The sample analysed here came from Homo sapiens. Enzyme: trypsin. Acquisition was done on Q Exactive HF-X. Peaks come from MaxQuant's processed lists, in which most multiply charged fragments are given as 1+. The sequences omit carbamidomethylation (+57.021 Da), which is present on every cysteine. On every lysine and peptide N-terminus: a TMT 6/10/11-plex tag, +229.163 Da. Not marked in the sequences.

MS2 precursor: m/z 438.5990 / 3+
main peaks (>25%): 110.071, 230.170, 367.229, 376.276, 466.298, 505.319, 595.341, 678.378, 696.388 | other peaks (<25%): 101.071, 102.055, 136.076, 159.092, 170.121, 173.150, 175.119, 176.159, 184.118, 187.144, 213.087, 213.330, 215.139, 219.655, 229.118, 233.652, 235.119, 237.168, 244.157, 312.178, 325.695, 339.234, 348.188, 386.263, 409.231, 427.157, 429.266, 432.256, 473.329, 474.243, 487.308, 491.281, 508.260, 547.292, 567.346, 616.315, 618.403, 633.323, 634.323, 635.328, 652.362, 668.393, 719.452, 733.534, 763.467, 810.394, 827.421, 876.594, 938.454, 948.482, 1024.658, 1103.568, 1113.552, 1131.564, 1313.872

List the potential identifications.
HVETLEK, probability 0.99

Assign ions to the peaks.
{"102.055": "E immonium", "110.071": "H immonium", "184.118": "b1^2", "187.144": "internal-TL-28", "215.139": "internal-TL", "229.118": "internal-VE", "230.170": "intact tag", "233.652": "b2^2", "244.157": "y2-18^2", "339.234": "a1", "367.229": "b1", "376.276": "y1", "466.298": "b2", "487.308": "y2-18", "505.319": "y2", "567.346": "a3", "595.341": "b3", "618.403": "y3", "668.393": "a4", "678.378": "b4-18", "696.388": "b4", "719.452": "y4"}

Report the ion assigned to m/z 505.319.
The peak at m/z 505.319 is y2: the last 2 residues (EK), charge 1+.